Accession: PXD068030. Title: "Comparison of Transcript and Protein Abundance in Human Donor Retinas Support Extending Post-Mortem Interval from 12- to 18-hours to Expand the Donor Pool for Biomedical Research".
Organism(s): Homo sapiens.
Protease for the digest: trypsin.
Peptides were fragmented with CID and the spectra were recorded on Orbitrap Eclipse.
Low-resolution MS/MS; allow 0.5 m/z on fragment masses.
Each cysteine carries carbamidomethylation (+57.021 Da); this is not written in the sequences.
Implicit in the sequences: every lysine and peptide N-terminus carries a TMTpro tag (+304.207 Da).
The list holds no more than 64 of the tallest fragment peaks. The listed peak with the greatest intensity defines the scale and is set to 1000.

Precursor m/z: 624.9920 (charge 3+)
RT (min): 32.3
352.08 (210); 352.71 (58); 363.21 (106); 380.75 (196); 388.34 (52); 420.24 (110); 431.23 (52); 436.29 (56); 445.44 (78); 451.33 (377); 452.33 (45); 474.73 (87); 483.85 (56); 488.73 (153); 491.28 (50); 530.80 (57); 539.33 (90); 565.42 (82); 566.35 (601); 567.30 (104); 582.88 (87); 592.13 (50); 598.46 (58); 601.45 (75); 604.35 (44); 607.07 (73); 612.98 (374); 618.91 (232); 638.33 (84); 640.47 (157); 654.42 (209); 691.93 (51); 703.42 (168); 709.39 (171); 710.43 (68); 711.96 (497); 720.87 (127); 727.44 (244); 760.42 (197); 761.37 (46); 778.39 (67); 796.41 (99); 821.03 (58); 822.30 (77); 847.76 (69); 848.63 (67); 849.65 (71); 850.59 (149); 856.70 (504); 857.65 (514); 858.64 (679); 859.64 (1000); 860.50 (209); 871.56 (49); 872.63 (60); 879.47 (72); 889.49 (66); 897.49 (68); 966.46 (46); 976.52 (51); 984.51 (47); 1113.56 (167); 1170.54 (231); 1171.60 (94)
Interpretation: DAFASTSEGHDK
Conf.: 99%
Other candidates: n/a
Theoretical neutral mass: 1871.9511 Da
Precursor error: +1.7 ppm
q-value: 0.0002
Observed mass: 1871.954 Da
Peak labels: 451.33 y1; 566.35 y2; 703.42 y3; 760.42 y4; 380.75 y4^2+; 889.49 y5; 445.44 y5^2+; 976.52 y6; 488.73 y6^2+; 539.33 y7^2+; 582.88 y8^2+; 691.93 y10^2+; 727.44 y11^2+; 420.24 b1; 491.28 b2; 638.33 b3; 709.39 b4; 796.41 b5; 897.49 b6; 984.51 b7; 1113.56 b8; 1170.54 b9; 654.42 b10^2+; 711.96 b11^2+; 871.56 y5-18; 778.39 b5-18; 879.47 b6-18; 966.46 b7-18; 483.85 b7-18^2+; 452.33 y1 13C; 567.30 y2 13C; 710.43 b4 13C; 761.37 y4 13C; 1171.60 b9 13C